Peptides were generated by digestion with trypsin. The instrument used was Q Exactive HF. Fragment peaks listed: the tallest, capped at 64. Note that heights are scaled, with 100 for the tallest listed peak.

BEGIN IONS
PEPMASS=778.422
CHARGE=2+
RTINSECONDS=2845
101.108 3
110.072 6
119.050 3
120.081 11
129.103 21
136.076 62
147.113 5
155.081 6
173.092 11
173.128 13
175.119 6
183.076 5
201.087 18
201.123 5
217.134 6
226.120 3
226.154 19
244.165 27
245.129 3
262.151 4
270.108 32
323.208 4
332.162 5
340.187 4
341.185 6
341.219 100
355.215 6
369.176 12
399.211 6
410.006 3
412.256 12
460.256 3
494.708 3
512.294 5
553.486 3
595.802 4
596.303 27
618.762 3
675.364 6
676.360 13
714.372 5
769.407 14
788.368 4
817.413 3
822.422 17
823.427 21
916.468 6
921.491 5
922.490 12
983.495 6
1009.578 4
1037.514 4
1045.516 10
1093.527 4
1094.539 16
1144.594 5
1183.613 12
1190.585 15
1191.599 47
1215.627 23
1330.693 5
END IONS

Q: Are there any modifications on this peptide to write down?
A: None to report.

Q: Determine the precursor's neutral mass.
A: 1554.829 Da, where the mass equals 2 times (m/z − 1.00728).

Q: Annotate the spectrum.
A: 101.108 -> a1; 120.081 -> imm. F; 129.103 -> y1-H2O; 147.113 -> y1; 226.154 -> b2; 244.165 -> y2; 323.208 -> y3-H2O; 332.162 -> int. PFS; 341.219 -> y3; 355.215 -> b3-H2O; 412.256 -> y4; 460.256 -> b4; 714.372 -> y13^2; 769.407 -> parent-H2O^2; 817.413 -> b7; 916.468 -> b8; 983.495 -> y9; 1045.516 -> b9; 1144.594 -> b10; 1183.613 -> y11; 1215.627 -> b11; 1330.693 -> y12

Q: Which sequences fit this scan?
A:
1. KPFSIEDVEVAPPK (almost certain)

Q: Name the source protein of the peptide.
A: All-trans-retinol dehydrogenase [NAD(+)] ADH1B (ADH1B, P00325), residues 20 to 33.

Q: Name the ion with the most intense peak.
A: m/z 341.219 represents y3, namely the last 3 residues (PPK), charge 1+.

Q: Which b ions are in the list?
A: b2, b4, b7, b8, b9, b10 and b11.

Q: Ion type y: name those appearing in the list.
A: y1, y2, y3, y4, y9, y11, y12 and y13.